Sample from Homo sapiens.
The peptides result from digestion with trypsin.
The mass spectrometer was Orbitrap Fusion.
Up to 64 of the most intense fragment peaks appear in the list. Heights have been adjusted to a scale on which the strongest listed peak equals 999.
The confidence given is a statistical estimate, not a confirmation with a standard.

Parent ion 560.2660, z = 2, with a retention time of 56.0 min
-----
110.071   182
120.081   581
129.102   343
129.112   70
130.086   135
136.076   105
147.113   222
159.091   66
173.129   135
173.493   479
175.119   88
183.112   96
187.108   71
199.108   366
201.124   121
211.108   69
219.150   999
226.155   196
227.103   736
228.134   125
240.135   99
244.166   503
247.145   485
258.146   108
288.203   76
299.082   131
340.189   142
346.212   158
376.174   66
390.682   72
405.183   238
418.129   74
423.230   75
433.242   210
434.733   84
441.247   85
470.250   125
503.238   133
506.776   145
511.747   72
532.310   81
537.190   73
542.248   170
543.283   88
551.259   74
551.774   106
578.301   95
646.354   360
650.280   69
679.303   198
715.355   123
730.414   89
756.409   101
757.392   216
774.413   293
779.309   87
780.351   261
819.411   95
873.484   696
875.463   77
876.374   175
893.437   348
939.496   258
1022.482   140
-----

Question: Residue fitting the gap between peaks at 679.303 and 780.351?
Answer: That is a gap of 101.048, so it matches threonine (T) (residue mass 101.048).

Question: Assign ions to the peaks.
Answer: 147.113 [y1 +K] | 244.166 [y2 +P] | 405.183 [y3 +C(cm)] | 542.248 [y4 +H] | 679.303 [y5 +H] | 780.351 [y6 +T] | 390.682 [y6^2+] | 893.437 [y7 +I] | 1022.482 [y8 +E] | 511.747 [y8^2+] | 227.103 [b2 +PE] | 340.189 [b3 +I] | 578.301 [b5 +TH] | 715.355 [b6 +H] | 876.374 [b7 +C(cm)] | 129.102 [y1-18] | 130.086 [y1-17] | 226.155 [y2-18] | 503.238 [y8-17^2+] | 423.230 [b4-18] | 199.108 [a2] | 551.259 [precursor-18^2+] | 376.174 [internal THH] | 537.190 [internal THHC(cm)] | 110.071 [Imm-H]

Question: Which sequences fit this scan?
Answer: PEITHHC(cm)PK
How sure: high